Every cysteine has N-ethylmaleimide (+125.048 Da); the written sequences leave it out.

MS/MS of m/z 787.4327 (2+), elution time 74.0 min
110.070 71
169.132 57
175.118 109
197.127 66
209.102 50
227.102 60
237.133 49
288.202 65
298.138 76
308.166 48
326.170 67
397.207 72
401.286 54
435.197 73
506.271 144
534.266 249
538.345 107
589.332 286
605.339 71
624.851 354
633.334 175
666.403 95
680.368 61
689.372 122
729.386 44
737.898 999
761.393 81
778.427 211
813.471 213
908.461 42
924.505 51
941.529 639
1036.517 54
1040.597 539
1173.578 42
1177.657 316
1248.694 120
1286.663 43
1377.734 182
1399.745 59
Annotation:
mz,ion
175.118,y1 +R
288.202,y2 +L
401.286,y3 +I
538.345,y4 +H
666.403,y5 +Q
813.471,y6 +F
941.529,y7 +Q
1040.597,y8 +V
1177.657,y9 +H
589.332,y9^2
1248.694,y10 +A
624.851,y10^2
1377.734,y11 +E
689.372,y11^2
737.898,y12^2 +P
197.127,b2 +VP
326.170,b3 +E
397.207,b4 +A
534.266,b5 +H
633.334,b6 +V
761.393,b7 +Q
908.461,b8 +F
1036.517,b9 +Q
1173.578,b10 +H
1286.663,b11 +I
1399.745,b12 +L
924.505,y7-NH3
680.368,y11-H2O^2
729.386,y12-NH3^2
169.132,a2
506.271,a5
605.339,a6
778.427,precursor-H2O^2
209.102,int(AH)
227.102,int(PE)
237.133,int(HV)
298.138,int(PEA)
435.197,int(PEAH)
110.070,imm(H)
Peptide: VPEAHVQFQHILR, firm
Elemental formula: C72H112N22O18
Matched intensity: 99%
Cleavages seen: 12 of 12
Taxon: Rhodotorula toruloides
Termini: one end was not made by the enzyme
Stretches of unproven order: none

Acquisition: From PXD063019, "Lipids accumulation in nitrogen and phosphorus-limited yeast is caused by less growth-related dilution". Species listed for the study: Yarrowia lipolytica and Rhodotorula toruloides. Experimental condition: strain: IFO0880; material: cells; method: label-free data-dependent acquisition, Orbitrap Fusion Lumos. Proteolytic enzyme: trypsin. The peptide ions were fragmented by HCD.